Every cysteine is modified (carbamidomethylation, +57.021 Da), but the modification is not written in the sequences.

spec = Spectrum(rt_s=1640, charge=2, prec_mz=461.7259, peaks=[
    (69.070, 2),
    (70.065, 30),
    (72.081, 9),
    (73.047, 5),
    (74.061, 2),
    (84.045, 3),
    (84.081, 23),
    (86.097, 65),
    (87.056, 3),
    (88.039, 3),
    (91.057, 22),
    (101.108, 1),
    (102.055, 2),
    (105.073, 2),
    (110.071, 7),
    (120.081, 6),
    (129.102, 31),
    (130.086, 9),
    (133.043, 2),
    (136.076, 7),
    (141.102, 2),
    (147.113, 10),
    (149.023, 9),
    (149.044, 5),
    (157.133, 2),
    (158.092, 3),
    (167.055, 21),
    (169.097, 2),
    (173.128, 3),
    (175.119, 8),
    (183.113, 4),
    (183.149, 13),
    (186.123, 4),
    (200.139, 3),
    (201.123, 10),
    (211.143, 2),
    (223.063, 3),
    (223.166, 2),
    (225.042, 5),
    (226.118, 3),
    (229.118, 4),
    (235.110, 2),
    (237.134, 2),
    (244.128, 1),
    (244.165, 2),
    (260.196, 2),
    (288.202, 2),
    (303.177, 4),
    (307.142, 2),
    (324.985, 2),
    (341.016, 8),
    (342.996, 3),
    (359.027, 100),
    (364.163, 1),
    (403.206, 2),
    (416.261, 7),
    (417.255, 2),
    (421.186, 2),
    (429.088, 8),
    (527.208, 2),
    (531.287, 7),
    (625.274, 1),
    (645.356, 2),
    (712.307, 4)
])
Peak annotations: 147.113 = y1, 307.142 = y2, 364.163 = y3, 421.186 = y4, 625.274 = y6, 712.307 = y7, 211.143 = b2, 129.102 = y1-H2O, 130.086 = y1-NH3, 183.149 = a2, 70.065 = immonium P, 84.081 = immonium K-NH3, 86.097 = immonium L/I, 101.108 = immonium K, 120.081 = immonium F, 133.043 = immonium C(cam)
Leading candidate: PISGFGGCK
P(correct): 0.85
Molecular formula: C40H63N11O12S
Mass error: -0.6 ppm
From protein: Putative four and A half lim domains (A0A3Q0KNU4)
Location: 235-243
Organism: Schistosoma mansoni
Precursor neutral mass: 921.437 Da

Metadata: Source species: Schistosoma mansoni. Conditions of this sample: material: male head; time: adult, 45 days after mouse infection; sex: male. The sample was digested using trypsin.